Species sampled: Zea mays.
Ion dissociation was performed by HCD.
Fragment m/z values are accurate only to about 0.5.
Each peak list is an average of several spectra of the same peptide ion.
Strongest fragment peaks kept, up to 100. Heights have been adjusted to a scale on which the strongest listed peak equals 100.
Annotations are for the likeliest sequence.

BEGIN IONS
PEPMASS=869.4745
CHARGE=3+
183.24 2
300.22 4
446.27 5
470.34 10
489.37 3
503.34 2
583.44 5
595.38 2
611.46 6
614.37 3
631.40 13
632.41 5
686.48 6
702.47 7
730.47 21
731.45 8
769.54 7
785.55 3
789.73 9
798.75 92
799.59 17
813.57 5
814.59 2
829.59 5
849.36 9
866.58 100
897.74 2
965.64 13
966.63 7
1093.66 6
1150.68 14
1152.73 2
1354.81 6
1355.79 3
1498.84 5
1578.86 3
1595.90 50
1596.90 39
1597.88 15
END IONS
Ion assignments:
ion	m/z
y4	611.46
y6	769.54
y7	866.58
y8	965.64
y9	1093.66
y10	1150.68
y12	1354.81
y14	1498.84
y15	1595.90
y15(2+)	798.75
y17(2+)	897.74
b8	813.57
y15-NH3	1578.86
y15-H2O(2+)	789.73
a7	686.48
a8	785.55
b8 iso1	814.59
y8 iso1	966.63
y12 iso1	1355.79
y15 iso1	1596.90
Rank 1: LLESTGIVVVPGSGFGQVPGTWHIR - fairly confident
Intensity explained: 73%